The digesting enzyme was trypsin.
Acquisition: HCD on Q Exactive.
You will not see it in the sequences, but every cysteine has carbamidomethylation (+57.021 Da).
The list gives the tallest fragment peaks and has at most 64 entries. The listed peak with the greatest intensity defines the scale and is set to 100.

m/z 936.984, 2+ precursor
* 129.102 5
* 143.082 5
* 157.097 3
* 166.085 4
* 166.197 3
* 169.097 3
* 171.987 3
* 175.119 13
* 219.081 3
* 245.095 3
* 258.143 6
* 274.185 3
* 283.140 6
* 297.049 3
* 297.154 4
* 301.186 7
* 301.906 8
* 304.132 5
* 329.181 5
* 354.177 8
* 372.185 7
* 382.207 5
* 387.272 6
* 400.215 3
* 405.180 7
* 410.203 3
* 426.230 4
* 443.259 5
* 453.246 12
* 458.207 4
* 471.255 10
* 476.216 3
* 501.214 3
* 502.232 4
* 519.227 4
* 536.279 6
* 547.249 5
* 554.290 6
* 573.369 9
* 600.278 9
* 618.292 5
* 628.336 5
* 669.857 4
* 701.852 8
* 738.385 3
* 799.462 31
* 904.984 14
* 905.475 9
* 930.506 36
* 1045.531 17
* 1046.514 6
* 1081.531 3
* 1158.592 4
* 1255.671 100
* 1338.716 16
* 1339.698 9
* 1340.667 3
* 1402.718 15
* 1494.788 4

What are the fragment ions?
y1 (175.12), y2 (274.19), y3 (387.27), y5 (573.37), y7 (799.46), y8 (930.51), y9 (1045.53), y11 (1255.67), y11^2+ (628.34), y12 (1402.72), y12^2+ (701.85), b2 (143.08), b5 (372.19), b6 (471.26), b7 (618.29), y12-64^2+ (669.86), y14-64 (1494.79), b4-18 (297.15), b5-18 (354.18), b6-18 (453.25), b7-64 (554.29), b7-18 (600.28), a6 (443.26), parent-64^2+ (904.98), internal-GV-28 (129.10), internal-GV (157.10), internal-M(+15.99)P (245.10), internal-TGV (258.14), internal-GVM(+15.99) (304.13), internal-ATGV (329.18), internal-TGVM(+15.99) (405.18)

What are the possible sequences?
AAATGVM(+15.99)PLDMPESVLVR
ID confidence: very high, 99%
Other possibilities: -

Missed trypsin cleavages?
None present.

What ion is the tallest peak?
The ion y11 accounts for m/z 1255.671: the last 11 residues (PLDMPESVLVR), charge 1+.

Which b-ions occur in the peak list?
b2, b5, b6 and b7.

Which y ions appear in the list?
y1, y2, y3, y5, y7, y8, y9, y11 and y12.